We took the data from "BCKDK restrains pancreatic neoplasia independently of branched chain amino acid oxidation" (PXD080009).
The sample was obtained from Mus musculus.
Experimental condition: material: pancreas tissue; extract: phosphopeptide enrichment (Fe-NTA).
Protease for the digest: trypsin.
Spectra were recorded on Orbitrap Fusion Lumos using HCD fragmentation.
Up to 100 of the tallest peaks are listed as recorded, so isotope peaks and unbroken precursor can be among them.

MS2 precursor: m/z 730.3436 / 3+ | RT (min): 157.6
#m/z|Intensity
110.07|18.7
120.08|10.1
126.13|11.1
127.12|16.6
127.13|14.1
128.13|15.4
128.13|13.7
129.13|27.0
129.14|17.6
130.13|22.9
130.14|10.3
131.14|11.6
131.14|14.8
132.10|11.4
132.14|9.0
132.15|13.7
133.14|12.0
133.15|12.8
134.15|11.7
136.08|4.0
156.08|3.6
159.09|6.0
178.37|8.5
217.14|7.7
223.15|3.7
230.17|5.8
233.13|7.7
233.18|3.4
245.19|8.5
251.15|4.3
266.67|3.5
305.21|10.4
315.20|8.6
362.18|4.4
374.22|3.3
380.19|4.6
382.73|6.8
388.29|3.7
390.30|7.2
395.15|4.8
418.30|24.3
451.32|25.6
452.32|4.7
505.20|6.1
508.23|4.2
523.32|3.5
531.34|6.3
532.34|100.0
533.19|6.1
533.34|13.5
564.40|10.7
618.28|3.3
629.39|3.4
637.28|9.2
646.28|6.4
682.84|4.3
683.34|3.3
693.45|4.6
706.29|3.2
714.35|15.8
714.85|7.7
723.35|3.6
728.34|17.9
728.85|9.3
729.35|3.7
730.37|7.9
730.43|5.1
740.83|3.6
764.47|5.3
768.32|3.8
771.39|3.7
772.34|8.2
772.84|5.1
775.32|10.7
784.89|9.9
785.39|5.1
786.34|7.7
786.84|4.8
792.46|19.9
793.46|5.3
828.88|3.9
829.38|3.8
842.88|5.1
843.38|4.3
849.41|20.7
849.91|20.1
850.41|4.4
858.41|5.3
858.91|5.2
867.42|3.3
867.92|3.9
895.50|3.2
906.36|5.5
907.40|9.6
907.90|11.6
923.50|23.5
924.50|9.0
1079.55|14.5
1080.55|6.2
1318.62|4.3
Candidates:
- (tmtpro)-INPYMSS(ph)PC(cam)HIEMIL, probability 0.98
Modified residues: a TMTpro tag on the N-terminus, phosphorylation on S7 and carbamidomethylation on C9; Mass error: -0.1 ppm; Matched intensity: 61%; Bond coverage: 9 of 14; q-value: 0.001; Observed mass: 2188.009 Da
Peaks accounted for:
* 245.19 = y2
* 418.30 = b1
* 532.34 = b2
* 629.39 = b3
* 792.46 = b4
* 923.50 = b5
* 786.34 = b10++
* 842.88 = b11++
* 907.40 = b12++
* 1079.55 = b7-H3PO4
* 858.41 = b12-H3PO4++
* 390.30 = a1
* 895.50 = a5
* 362.18 = int. HIE-H2O
* 380.19 = int. HIE
* 395.15 = int. PC(cam)H
* 508.23 = int. PC(cam)HI
* 637.28 = int. PC(cam)HIE
* 768.32 = int. PC(cam)HIEM
* 110.07 = H immonium
* 136.08 = Y immonium
* 305.21 = whole tag
* 126.13 = reporter
* 127.12 = reporter
* 127.13 = reporter
* 128.13 = reporter
* 128.13 = reporter
* 129.13 = reporter
* 129.14 = reporter
* 130.13 = reporter
* 130.14 = reporter
* 131.14 = reporter
* 131.14 = reporter
* 132.14 = reporter
* 132.15 = reporter
* 133.14 = reporter
* 133.15 = reporter
* 134.15 = reporter
* 533.34 = b2 13C
* 786.84 = b10++ 13C
* 793.46 = b4 13C
* 843.38 = b11++ 13C
* 858.91 = b12-H3PO4++ 13C
* 907.90 = b12++ 13C
* 924.50 = b5 13C
* 1080.55 = b7-H3PO4 13C